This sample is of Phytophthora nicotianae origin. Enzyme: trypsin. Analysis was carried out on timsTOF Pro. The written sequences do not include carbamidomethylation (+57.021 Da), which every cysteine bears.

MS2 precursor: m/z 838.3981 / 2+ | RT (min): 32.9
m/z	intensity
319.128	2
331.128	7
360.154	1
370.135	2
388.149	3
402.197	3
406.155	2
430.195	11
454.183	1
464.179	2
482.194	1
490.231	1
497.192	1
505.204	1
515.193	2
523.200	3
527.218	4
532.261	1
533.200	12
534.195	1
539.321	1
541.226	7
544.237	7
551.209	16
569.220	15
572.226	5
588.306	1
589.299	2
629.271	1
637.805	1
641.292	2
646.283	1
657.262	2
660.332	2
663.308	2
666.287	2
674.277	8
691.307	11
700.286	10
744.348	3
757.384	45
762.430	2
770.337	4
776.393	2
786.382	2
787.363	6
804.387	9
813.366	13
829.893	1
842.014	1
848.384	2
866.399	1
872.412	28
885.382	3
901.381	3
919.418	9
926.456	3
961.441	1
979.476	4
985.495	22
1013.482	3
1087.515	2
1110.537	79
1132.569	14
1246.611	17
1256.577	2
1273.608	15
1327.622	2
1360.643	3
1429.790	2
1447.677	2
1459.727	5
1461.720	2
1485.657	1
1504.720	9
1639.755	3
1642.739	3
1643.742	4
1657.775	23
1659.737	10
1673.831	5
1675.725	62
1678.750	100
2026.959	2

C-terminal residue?
Arginine, symbol R.

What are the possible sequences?
TDNVNFLDPAGDLER
Est. probability: 99%

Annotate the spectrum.
mz,ion
331.128,b3
402.197,a4
430.195,b4
490.231,internal NFLD
527.218,b5-NH3
544.237,b5
589.299,y5
660.332,y6
663.308,a6
674.277,b6-NH3
691.307,b6
757.384,y7
776.393,a7
786.382,b7-H2O
787.363,b7-NH3
804.387,b7
829.893,precursor-NH3++
872.412,y8
919.418,b8
985.495,y9
1087.515,b10
1132.569,y10
1246.611,y11
1459.727,y13

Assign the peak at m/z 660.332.
mz=660.332; ion=y6; description=the last 6 residues (AGDLER), charge 1+